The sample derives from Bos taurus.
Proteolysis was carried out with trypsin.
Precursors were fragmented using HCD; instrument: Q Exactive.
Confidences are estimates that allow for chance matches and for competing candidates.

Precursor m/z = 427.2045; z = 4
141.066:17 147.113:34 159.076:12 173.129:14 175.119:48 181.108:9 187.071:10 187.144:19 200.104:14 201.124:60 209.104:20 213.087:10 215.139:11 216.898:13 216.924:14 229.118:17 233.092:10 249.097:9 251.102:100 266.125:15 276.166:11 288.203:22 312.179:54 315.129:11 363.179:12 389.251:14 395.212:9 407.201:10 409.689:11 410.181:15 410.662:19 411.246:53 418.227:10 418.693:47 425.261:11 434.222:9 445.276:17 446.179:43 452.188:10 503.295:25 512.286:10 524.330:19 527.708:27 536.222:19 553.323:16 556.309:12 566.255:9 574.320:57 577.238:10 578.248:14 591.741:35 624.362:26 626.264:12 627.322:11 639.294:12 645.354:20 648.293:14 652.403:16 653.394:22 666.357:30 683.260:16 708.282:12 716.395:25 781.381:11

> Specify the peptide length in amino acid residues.
Residue count: 14.

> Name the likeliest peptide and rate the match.
HQADAC[+57.0215]HAYQIVHR
Reliability: 0.99

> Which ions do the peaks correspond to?
175.119 [y1], 249.097 [b2-NH3], 266.125 [b2], 312.179 [y2], 315.129 [int QAD], 410.662 [b7 2+], 411.246 [y3], 446.179 [b8 2+], 452.188 [b4], 524.330 [y4], 527.708 [b9 2+], 591.741 [b10 2+], 683.260 [b6]

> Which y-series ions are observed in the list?
y1, y2, y3 and y4.